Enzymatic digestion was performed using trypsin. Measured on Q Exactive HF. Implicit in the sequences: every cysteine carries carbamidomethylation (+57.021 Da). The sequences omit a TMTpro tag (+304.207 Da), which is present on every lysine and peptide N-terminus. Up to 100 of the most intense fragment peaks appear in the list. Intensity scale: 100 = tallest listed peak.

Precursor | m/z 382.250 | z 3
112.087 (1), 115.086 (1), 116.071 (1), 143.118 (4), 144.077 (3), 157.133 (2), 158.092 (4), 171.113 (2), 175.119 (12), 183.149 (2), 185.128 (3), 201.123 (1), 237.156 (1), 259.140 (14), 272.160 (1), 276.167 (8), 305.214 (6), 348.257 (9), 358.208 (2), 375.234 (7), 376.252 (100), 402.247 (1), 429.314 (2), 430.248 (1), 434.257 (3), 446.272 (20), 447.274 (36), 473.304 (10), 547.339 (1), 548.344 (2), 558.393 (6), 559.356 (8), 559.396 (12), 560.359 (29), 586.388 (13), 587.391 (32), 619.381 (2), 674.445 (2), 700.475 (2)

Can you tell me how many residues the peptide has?
The peptide is 8 residues long.

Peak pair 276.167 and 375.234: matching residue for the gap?
Observed 99.067, residue mass 99.068, matched to valine (V).

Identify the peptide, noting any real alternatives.
APIIAVTR
Match probability: 0.99
Runners-up: none

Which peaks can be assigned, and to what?
112.087 imm R-NH3; 143.118 int. AV-CO; 157.133 int. IA-CO; 158.092 y(1)-NH3; 171.113 int. AV; 175.119 y(1); 185.128 int. IA; 201.123 int. VT; 259.140 y(2)-NH3; 272.160 int. AVT; 276.167 y(2); 305.214 intact tag; 348.257 a(1); 358.208 y(3)-NH3; 375.234 y(3); 376.252 b(1); 446.272 y(4); 473.304 b(2); 558.393 a(3); 559.356 y(5); 586.388 b(3)

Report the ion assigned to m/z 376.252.
The ion observed at m/z 376.252 is b(1). It represents the first residue (A), charge 1+.

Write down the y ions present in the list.
y1, y2, y3, y4 and y5.

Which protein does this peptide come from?
Pyruvate kinase PKM (Pkm, P11980), residues 448 to 455; number of other genes with the same peptide: 3.

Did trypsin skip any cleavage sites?
It has none.